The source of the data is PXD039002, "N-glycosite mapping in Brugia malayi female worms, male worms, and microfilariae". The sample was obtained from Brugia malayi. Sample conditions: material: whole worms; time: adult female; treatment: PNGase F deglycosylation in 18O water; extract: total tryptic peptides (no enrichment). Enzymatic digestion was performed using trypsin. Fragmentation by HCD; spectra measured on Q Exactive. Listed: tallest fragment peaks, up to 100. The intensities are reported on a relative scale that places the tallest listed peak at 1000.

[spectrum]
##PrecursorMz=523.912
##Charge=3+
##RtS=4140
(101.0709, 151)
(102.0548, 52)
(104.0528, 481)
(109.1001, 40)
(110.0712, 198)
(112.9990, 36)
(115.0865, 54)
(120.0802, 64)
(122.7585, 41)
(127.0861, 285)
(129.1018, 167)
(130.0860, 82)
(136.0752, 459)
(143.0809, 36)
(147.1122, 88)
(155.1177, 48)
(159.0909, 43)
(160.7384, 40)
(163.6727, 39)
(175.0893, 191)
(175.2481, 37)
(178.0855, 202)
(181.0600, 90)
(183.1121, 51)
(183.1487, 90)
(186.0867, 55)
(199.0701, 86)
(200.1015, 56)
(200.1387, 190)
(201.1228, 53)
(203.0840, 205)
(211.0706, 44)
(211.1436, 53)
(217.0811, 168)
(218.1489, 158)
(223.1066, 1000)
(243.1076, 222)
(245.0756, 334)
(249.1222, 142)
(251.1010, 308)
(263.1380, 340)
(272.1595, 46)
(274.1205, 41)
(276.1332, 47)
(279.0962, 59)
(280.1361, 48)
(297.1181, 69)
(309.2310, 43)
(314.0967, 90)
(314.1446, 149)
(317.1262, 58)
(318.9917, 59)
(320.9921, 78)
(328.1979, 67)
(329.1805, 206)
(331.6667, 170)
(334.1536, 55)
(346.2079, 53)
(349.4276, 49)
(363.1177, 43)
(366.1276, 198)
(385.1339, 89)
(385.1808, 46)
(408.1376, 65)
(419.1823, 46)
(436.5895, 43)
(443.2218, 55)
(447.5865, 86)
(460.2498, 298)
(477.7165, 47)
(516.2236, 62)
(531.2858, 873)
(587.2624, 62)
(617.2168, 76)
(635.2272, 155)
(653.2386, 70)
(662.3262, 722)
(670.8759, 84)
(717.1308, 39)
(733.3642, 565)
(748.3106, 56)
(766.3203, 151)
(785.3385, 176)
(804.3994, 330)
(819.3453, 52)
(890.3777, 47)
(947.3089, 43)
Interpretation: SYDESALAAMANQAK, very high
Molecular formula: C65H104N18O25S
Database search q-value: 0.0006
Peaks accounted for: 223.1066 a(2), 531.2858 y(5), 662.3262 y(6), 733.3642 y(7), 104.0528 M immonium, 136.0752 Y immonium, 245.0756 internal DE, 804.3994 y(8), 251.1010 b(2), 460.2498 y(4), 243.1076 internal NQ, 329.1805 y(3)-NH3, 203.0840 internal AM, 366.1276 b(3), 175.0893 internal AM-CO, 200.1387 y(2)-H2O, 331.6667 y(6)++, 217.0811 internal ES, 129.1018 y(1)-H2O, 218.1489 y(2), 635.2272 b(6)-H2O, 101.0709 Q immonium, 766.3203 b(7), 314.1446 internal ANQ, 147.1122 y(1), 199.0701 internal ES-H2O, 130.0860 y(1)-NH3, 653.2386 b(6), 328.1979 y(3)-H2O, 408.1376 internal YDE, 279.0962 internal YD, 317.1262 internal MAN, 200.1015 internal QA, 748.3106 b(7)-H2O, 186.0867 internal AN, 443.2218 y(4)-NH3, 115.0865 internal AA-CO, 201.1228 y(2)-NH3, 346.2079 y(3), 819.3453 b(8)-H2O, 102.0548 E immonium, 890.3777 b(9)-H2O, 385.1808 internal ANQA, 272.1595 internal SAL, 274.1205 internal AAM, 143.0809 internal AA